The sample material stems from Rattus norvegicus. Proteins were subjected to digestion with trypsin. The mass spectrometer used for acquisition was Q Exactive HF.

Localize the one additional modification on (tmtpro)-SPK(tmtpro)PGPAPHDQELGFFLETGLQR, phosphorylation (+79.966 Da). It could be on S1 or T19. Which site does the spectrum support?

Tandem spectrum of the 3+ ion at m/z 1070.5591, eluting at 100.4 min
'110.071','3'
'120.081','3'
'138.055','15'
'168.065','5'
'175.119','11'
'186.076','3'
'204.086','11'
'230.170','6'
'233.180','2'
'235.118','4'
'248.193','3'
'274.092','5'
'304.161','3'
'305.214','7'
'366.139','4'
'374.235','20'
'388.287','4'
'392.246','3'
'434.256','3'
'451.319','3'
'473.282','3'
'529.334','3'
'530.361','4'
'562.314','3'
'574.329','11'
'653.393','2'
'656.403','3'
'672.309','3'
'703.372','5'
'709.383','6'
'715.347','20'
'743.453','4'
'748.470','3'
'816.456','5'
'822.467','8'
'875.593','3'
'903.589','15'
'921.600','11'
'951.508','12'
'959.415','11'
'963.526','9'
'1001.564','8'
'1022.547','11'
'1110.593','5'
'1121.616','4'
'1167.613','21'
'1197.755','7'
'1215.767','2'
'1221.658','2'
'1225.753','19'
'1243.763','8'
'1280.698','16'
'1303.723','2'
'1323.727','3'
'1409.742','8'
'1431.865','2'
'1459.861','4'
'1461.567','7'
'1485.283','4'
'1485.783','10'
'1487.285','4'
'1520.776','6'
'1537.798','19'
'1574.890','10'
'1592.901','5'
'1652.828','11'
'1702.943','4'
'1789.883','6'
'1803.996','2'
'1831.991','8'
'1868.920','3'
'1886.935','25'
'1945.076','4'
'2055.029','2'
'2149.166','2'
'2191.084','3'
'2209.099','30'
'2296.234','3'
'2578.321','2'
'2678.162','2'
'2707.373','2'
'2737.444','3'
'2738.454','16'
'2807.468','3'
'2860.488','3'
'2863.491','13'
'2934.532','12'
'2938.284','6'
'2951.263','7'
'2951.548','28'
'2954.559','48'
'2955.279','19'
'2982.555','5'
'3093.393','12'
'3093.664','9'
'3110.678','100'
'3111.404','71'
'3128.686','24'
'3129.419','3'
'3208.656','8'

y10+ at 1167.613, y16+ at 1886.935 and y20+ at 2209.099 can be matched with the modification on S1, but not with it on T19. Modified at S1: (tmtpro)-S(ph)PK(tmtpro)PGPAPHDQELGFFLETGLQR.

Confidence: 99%
Peak identities: 110.071 [H immonium], 120.081 [F immonium], 175.119 [y1+], 305.214 [tag ion], 473.282 [y4+], 529.334 [b5-H3PO4++], 574.329 [y5+], 703.372 [y6+], 816.456 [y7+], 903.589 [b3-H3PO4+], 963.526 [y8+], 1001.564 [b3+], 1110.593 [y9+], 1167.613 [y10+], 1225.753 [b7-H3PO4+], 1280.698 [y11+], 1323.727 [b7+], 1409.742 [y12+], 1459.861 [b9-H3PO4+], 1520.776 [y13-NH3+], 1537.798 [y13+], 1574.890 [b10-H3PO4+], 1652.828 [y14+], 1702.943 [b11-H3PO4+], 1789.883 [y15+], 1831.991 [b12-H3PO4+], 1868.920 [y16-H2O+], 1886.935 [y16+], 1945.076 [b13-H3PO4+], 2055.029 [y18+], 2149.166 [b15-H3PO4+], 2191.084 [y20-H2O+], 2209.099 [y20+], 2296.234 [b16-H3PO4+], 2738.454 [y22+]